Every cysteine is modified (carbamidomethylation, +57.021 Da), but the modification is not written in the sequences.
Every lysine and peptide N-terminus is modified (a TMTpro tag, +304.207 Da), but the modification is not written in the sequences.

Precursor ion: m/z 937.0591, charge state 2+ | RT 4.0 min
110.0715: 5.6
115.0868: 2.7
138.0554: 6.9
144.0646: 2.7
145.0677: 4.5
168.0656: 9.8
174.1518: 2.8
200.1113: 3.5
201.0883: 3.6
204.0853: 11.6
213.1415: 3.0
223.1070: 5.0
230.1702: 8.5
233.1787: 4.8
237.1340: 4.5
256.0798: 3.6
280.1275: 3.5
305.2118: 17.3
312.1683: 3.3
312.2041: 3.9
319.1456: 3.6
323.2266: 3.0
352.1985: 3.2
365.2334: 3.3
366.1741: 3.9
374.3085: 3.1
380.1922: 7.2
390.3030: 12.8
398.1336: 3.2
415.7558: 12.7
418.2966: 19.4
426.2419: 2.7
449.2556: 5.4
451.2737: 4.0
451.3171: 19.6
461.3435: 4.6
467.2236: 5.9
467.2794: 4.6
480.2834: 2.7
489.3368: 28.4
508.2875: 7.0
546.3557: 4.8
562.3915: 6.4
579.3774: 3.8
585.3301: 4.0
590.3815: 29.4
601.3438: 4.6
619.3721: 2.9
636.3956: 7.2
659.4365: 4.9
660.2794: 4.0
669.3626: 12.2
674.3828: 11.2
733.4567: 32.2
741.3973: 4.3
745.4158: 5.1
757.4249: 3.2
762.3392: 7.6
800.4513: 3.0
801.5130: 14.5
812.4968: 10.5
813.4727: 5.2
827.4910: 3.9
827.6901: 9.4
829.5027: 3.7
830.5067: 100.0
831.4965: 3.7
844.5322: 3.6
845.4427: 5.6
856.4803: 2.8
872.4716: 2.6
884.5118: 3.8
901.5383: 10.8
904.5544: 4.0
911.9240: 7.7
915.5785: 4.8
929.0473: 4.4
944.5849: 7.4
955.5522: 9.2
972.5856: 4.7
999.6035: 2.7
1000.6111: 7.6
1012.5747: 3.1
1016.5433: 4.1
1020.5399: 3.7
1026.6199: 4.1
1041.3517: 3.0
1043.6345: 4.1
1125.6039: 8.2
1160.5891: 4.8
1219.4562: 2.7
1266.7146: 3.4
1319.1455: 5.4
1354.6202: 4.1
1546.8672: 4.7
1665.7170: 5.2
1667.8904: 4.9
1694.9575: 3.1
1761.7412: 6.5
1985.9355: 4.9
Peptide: IATPR[Deamidated]GAAPPGQK [very likely]
PTMs: citrullination on R5; Precursor error: -2.2 ppm; Intensity explained: 49%; Bond coverage: 11 of 12; Species: Homo sapiens; Residues whose order the peaks leave open: P4-R5
What each peak is:
ion	m/z
whole tag	305.2118
int(PR[Deamidated]G)	312.1683
int(PPGQ)	380.1922
a1	390.3030
b1	418.2966
b6 2+	451.2737
y1	451.3171
a2	461.3435
b2	489.3368
a3	562.3915
y2	579.3774
y9-NH3 2+	585.3301
b3	590.3815
b10 2+	619.3721
y3	636.3956
y4	733.4567
y5-NH3	813.4727
b5-NH3	827.4910
y5	830.5067
b5	844.5322
b6-NH3	884.5118
b6	901.5383
a7	944.5849
b7-NH3	955.5522
b7	972.5856
y8-NH3	1012.5747
b8	1043.6345
y10-NH3	1266.7146

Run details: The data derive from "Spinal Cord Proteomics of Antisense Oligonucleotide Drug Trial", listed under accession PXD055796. Sample source (organism): Homo sapiens. Experimental condition: run type: fraction series; material: spinal cord tissue; extract: high-pH reversed-phase peptide fraction; fraction: 06. The proteins had been digested by trypsin. The measurements used Orbitrap Astral as the mass spectrometer and HCD for fragmentation.